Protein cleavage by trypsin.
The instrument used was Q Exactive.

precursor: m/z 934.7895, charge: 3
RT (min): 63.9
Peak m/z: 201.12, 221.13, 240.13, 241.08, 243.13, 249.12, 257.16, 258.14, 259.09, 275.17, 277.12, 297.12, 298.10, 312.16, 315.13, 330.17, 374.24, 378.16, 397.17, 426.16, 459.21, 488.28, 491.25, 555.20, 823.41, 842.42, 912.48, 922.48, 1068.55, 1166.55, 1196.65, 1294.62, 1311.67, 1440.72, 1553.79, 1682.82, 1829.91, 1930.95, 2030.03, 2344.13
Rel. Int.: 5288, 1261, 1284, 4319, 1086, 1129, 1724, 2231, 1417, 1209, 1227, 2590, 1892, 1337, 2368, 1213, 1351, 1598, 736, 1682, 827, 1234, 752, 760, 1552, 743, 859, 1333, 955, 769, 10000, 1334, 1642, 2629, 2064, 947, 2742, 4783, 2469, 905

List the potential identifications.
1) SLEEGQEVTFEIEDGARGPQAANVQK (0.99)

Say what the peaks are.
1196.65 y12, 201.12 b2, 1930.95 y18, 241.08 internal-EE-H2O, 1829.91 y17, 1440.72 y14, 297.12 internal-EGQ-H2O, 2030.03 y19, 315.13 internal-EGQ, 258.14 y2-NH3, 1553.79 y15, 257.16 y2-H2O, 1311.67 y13, 378.16 internal-TFE, 259.09 internal-EE, 374.24 y3, 312.16 b3-H2O, 221.13 internal-TF-CO, 488.28 y4, 277.12 internal-FE, 330.17 b3, 275.17 y2, 249.12 internal-TF, 243.13 internal-LE, 1682.82 y16, 2344.13 y22, 912.48 y9, 491.25 internal-TFEI

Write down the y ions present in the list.
y2, y3, y4, y9, y12, y13, y14, y15, y16, y17, y18, y19 and y22.